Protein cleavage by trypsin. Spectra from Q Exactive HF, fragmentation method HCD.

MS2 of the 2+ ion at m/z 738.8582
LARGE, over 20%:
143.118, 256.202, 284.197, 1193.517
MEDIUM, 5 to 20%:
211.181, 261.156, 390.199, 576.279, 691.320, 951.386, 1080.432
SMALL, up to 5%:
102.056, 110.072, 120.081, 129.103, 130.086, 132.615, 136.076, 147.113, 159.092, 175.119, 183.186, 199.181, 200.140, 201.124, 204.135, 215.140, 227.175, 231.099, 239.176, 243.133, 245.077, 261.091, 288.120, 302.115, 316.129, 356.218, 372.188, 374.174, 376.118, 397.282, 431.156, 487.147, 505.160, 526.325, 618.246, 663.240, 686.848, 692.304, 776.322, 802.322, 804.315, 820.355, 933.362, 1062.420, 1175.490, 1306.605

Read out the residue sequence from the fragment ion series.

Charge 2+ and m/z 738.8582 put the neutral mass of the precursor at 1475.702 Da.

y fragments, read from the C-terminus, starting with one water and one proton (19.018):
y1 147.113: +128.095 = K
y2 204.135: +57.022 = G
y3 261.156: +57.021 = G
y4 390.199: +129.043 = E
y5 576.279: +186.080 = W
y7 820.355: +244.076 = a gap (could be D + E, or M(+15.99) + P, in either order)
y8 951.386: +131.031 = M
y9 1080.432: +129.046 = E
y10 1193.517: +113.085 = L/I
y11 1306.605: +113.088 = L/I
Between the last y ion and the whole peptide (MH+): 170.10 = L/I with the terminal +57.02

b series, read from the N-terminus, beginning at a proton (1.007):
b 284.197: +283.190 = a gap (residues unknown)
b 397.282: +113.085 = L/I
b 526.325: +129.043 = E

Result: (+57.02)-LLLEM[244.076 Da]WEGGK, incomplete where a mass is shown. I and L are not distinguished.

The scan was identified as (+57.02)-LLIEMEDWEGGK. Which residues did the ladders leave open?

244.076 = ED (calculated 244.070)
The peptide's calculated mass is 1475.697 Da.

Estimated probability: 85%
Interpreted peaks: 147.113 y1, 204.135 y2, 261.156 y3, 390.199 y4, 576.279 y5, 820.355 y7, 951.386 y8, 1080.432 y9, 1193.517 y10, 1306.605 y11, 284.197 b2, 397.282 b3, 526.325 b4, 129.103 y1-H2O, 130.086 y1-NH3, 372.188 y4-H2O, 1062.420 y9-H2O, 143.118 a1, 256.202 a2, 199.181 int(LI-CO), 215.140 int(IE-CO), 227.175 int(LI), 243.133 int(IE), 245.077 int(ED), 261.091 int(EM), 302.115 int(DW), 316.129 int(WE), 356.218 int(LIE), 374.174 int(IEM), 376.118 int(MED), 431.156 int(EDW), 505.160 int(EMED), 102.056 imm(E), 159.092 imm(W)